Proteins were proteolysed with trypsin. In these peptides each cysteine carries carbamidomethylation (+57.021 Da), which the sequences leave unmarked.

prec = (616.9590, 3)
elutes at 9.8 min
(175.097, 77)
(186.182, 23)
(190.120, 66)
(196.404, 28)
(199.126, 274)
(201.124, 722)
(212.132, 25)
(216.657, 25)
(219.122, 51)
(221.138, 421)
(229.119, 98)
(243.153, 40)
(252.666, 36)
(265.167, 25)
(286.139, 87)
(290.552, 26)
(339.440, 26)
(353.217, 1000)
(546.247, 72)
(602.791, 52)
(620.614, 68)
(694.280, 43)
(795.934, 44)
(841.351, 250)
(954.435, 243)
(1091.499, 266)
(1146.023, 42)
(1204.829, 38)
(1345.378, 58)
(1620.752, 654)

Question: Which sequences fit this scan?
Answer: DLGDLMIHLFTEECR (confident, 99%)

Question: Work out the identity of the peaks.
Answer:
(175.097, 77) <n/a>
(186.182, 23) <n/a>
(190.120, 66) <n/a>
(196.404, 28) <n/a>
(199.126, 274) <n/a>
(201.124, 722) <a2>
(212.132, 25) <n/a>
(216.657, 25) <n/a>
(219.122, 51) <n/a>
(221.138, 421) <n/a>
(229.119, 98) <b2>
(243.153, 40) <n/a>
(252.666, 36) <n/a>
(265.167, 25) <n/a>
(286.139, 87) <b3>
(290.552, 26) <n/a>
(339.440, 26) <n/a>
(353.217, 1000) <n/a>
(546.247, 72) <y8 2+>
(602.791, 52) <y9 2+>
(620.614, 68) <n/a>
(694.280, 43) <y5>
(795.934, 44) <n/a>
(841.351, 250) <y6>
(954.435, 243) <y7>
(1091.499, 266) <y8>
(1146.023, 42) <n/a>
(1204.829, 38) <n/a>
(1345.378, 58) <n/a>
(1620.752, 654) <y13>

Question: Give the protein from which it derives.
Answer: Ribosomal silencing factor RsfS (rsfS, A0AAW8XEF1, Helicobacter pylori), residues 78 to 92; number of other genes with the same peptide: 1.

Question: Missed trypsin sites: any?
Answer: No.